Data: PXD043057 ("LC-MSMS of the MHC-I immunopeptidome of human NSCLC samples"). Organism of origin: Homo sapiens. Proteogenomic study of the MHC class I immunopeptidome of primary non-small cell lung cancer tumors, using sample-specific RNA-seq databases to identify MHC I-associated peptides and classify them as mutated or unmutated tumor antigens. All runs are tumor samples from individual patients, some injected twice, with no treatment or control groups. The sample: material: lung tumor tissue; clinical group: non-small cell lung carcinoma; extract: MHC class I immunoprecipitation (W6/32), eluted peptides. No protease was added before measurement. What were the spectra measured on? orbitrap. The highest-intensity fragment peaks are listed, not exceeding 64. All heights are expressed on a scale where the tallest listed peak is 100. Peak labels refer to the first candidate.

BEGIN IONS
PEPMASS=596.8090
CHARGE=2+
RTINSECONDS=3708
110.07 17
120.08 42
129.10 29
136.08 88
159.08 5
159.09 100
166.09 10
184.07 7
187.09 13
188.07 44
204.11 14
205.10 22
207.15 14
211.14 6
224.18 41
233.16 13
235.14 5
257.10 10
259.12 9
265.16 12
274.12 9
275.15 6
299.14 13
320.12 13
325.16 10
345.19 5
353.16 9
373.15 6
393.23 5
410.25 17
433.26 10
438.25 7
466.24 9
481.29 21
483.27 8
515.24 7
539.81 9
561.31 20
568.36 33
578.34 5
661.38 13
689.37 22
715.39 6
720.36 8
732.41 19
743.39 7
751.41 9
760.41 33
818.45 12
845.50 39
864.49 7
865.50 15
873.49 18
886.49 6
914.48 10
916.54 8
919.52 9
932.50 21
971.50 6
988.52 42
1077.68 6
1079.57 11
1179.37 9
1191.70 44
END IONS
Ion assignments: {"y1": 205.10, "y2": 320.12, "b3": 433.26, "b4": 561.31, "b5": 689.37, "b5 2+": 345.19, "b6": 760.41, "b7": 873.49, "b8": 988.52, "y1-H2O": 187.09, "b6-NH3": 743.39, "b8-NH3": 971.50, "a5": 661.38, "a6": 732.41, "a7": 845.50, "imm. Y": 136.08, "imm. W": 159.09}
Peptide call: RYLQQALDW (confidence 99%)
Elemental formula: C55H81N15O15
Explained intensity: 43%
Source protein: Galactoside alpha-(1,2)-fucosyltransferase 2 (FUT2, Q10981)
Order not shown by the fragments: R1-L3